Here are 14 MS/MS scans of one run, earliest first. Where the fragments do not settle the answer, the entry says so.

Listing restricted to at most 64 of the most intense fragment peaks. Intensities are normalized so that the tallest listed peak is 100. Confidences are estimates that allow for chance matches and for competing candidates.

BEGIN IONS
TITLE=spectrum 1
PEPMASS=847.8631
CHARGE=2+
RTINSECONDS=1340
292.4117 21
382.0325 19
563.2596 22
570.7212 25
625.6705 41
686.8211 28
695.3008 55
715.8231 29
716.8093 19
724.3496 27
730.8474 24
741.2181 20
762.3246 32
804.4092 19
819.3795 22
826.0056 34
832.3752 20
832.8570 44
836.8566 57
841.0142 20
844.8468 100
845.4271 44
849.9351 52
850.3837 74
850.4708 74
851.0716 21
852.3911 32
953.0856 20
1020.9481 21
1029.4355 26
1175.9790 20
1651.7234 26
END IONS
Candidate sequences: no peptide assigned
Neutral mass: 1693.712 Da

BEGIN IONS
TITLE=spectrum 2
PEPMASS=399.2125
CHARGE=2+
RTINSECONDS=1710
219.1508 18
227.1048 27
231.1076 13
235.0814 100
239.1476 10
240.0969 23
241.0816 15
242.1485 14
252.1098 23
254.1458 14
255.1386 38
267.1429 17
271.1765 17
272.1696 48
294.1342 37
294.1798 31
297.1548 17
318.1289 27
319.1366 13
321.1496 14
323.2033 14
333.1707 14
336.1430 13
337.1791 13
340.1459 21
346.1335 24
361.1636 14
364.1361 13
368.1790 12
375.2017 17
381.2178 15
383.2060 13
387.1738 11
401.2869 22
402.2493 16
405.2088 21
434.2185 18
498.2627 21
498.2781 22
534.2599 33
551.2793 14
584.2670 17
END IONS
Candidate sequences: unidentified
Neutral mass: 796.410 Da

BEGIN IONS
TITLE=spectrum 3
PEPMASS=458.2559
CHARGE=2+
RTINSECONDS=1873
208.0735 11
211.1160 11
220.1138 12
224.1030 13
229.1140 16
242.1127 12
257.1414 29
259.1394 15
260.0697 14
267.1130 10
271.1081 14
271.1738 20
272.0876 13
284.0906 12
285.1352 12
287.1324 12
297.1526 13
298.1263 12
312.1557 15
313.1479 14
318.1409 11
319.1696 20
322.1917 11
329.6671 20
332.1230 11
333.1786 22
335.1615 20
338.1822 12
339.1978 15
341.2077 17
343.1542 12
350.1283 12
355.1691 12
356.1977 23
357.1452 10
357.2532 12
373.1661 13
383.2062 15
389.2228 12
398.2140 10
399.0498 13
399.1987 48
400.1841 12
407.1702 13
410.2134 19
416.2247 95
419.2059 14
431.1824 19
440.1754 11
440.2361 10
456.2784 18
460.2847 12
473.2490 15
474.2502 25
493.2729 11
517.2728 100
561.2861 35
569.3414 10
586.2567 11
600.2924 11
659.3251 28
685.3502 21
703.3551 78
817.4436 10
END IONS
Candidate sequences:
#1 VLWTPSGR, 75%
Neutral mass: 914.497 Da
Peak annotations: 319.1696 = y3, 416.2247 = y4, 517.2728 = y5, 259.1394 = y5 2+, 703.3551 = y6, 398.2140 = y4-H2O, 399.1987 = y4-NH3, 224.1030 = internal-PSG-H2O, 242.1127 = internal-PSG

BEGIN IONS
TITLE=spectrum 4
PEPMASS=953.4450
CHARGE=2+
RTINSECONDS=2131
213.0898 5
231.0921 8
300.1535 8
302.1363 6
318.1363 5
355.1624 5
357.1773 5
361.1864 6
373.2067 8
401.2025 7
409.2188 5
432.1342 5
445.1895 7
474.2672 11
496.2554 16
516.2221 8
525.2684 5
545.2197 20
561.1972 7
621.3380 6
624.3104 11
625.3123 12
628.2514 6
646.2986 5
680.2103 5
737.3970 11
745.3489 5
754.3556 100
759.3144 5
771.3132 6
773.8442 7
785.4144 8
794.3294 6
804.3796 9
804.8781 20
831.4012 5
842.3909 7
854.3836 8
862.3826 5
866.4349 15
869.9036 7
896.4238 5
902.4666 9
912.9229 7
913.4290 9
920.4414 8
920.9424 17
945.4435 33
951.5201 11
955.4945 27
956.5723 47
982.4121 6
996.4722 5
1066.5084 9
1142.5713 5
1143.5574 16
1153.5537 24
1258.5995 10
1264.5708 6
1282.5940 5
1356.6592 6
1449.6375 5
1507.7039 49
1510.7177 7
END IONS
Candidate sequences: not identified
Neutral mass: 1904.875 Da

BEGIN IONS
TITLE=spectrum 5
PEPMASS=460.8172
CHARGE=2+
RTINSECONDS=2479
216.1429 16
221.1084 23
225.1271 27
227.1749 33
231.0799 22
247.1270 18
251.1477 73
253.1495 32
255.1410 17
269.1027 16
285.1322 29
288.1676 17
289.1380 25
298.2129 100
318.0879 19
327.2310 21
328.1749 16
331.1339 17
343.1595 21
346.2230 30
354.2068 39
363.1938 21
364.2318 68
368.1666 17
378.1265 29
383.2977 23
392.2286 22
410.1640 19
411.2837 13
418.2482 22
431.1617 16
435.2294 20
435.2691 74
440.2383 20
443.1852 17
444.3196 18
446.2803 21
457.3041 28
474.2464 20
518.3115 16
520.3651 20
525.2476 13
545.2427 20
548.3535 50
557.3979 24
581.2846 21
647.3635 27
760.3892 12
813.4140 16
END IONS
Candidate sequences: no confident match
Neutral mass: 919.620 Da

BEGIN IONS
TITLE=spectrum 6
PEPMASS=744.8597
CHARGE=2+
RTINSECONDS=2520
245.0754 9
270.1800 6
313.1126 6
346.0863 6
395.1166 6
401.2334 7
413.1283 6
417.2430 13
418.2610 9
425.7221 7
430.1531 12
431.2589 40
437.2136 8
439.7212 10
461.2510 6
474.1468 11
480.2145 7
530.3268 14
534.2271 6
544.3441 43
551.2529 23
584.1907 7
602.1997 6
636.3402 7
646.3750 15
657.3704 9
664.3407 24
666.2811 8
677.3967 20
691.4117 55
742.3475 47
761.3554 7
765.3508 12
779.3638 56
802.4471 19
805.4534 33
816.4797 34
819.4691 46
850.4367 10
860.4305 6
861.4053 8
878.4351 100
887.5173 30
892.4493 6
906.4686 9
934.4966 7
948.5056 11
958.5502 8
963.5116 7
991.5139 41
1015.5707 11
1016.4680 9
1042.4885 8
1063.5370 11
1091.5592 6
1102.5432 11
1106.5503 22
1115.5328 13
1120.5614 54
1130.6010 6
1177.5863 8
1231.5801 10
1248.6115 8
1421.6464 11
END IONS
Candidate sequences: no confident match
Neutral mass: 1487.705 Da

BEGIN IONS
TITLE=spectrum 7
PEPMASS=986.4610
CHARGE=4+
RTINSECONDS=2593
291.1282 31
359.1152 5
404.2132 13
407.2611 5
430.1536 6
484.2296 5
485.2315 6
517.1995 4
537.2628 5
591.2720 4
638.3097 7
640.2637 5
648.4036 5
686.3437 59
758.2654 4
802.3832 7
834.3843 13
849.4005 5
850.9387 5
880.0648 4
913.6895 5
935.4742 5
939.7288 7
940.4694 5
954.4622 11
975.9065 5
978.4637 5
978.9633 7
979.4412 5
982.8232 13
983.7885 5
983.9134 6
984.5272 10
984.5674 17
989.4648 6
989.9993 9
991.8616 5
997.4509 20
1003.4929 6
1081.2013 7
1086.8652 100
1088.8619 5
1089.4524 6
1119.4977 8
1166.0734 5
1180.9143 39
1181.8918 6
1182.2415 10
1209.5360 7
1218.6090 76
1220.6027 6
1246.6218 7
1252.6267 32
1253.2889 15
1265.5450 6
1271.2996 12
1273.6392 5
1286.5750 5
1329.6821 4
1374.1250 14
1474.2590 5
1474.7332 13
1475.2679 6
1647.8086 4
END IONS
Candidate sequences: unidentified
Neutral mass: 3941.815 Da

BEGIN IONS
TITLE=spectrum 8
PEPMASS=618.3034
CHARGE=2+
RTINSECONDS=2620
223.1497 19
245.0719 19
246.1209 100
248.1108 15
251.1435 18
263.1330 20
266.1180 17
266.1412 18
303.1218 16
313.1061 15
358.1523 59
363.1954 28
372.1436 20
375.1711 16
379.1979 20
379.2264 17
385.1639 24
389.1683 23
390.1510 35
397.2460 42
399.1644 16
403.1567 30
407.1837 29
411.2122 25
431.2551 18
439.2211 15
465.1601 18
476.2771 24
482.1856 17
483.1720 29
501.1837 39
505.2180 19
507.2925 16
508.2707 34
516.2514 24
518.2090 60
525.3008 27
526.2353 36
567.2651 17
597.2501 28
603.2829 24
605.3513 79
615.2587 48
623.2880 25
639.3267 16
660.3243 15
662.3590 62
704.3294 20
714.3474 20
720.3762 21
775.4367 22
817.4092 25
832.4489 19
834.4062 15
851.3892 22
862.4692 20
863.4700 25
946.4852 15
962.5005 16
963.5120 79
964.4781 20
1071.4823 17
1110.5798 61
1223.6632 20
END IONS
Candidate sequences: unidentified
Neutral mass: 1234.592 Da

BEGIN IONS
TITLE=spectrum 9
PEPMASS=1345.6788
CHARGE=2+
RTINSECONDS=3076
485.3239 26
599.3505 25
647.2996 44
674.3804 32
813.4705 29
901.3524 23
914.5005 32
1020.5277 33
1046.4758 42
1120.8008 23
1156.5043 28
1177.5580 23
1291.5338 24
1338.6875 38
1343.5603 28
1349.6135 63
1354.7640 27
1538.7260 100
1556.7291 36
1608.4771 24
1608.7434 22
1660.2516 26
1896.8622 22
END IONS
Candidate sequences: no reliable match
Neutral mass: 2689.343 Da

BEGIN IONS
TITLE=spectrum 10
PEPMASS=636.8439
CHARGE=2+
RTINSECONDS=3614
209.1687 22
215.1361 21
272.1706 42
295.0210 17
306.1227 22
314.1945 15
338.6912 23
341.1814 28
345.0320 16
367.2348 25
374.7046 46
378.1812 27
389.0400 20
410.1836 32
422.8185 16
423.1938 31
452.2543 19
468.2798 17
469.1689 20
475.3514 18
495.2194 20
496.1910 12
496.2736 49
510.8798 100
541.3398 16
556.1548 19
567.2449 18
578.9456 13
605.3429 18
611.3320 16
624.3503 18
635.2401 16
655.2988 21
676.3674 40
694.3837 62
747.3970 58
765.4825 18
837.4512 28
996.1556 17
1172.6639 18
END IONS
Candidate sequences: unknown
Neutral mass: 1271.673 Da

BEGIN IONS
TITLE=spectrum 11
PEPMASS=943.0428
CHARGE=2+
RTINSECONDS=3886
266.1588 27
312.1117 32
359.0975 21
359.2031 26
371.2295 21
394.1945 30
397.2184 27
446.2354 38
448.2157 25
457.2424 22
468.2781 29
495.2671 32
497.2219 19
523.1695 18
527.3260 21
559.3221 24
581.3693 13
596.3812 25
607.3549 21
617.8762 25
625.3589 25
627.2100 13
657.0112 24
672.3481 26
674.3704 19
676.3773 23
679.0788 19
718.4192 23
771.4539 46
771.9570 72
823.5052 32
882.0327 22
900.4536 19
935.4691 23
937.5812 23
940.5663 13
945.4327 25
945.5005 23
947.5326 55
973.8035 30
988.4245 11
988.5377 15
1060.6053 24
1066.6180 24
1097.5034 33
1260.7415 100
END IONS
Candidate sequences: unassigned
Neutral mass: 1884.071 Da

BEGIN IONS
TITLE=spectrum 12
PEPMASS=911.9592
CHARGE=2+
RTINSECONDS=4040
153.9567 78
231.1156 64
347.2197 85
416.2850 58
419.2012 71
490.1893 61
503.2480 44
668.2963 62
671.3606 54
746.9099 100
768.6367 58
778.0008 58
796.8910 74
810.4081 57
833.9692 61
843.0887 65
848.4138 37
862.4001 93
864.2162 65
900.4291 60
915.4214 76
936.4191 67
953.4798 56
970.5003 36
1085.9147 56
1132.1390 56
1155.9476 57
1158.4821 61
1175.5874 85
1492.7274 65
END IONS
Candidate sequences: not identified
Neutral mass: 1821.904 Da

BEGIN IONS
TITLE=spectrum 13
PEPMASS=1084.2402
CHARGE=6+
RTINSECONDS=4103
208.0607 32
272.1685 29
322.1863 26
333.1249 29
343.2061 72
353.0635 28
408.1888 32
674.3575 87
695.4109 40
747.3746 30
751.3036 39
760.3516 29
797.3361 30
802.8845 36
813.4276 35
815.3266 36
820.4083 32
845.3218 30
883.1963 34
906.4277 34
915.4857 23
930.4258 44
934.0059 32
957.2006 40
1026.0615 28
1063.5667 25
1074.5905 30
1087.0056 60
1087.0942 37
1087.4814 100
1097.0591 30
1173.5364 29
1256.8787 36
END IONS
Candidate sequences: no peptide assigned
Neutral mass: 6499.398 Da

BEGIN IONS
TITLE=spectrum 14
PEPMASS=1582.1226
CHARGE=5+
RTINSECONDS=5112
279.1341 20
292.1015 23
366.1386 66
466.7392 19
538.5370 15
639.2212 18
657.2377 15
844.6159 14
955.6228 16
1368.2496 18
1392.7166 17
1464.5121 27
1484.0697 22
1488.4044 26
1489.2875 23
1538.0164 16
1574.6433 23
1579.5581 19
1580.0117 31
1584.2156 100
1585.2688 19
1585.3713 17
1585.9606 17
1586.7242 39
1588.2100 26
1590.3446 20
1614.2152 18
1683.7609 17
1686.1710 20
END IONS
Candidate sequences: unassigned
Neutral mass: 7905.577 Da

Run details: Sampled organism(s): Arabidopsis thaliana. The study asks how the kinetochore protein KNL2 is degraded in Arabidopsis and tests the role of the APC/C ubiquitin ligase. Tagged KNL2 was affinity-purified from Arabidopsis suspension cells, and the co-purified proteins were identified by gel-based LC-MS/MS to find interaction partners, including ubiquitin-pathway proteins. The sample: extract: IgG bead affinity purification, in-gel tryptic digest. Proteins were digested with trypsin. The spectra were recorded on maXis.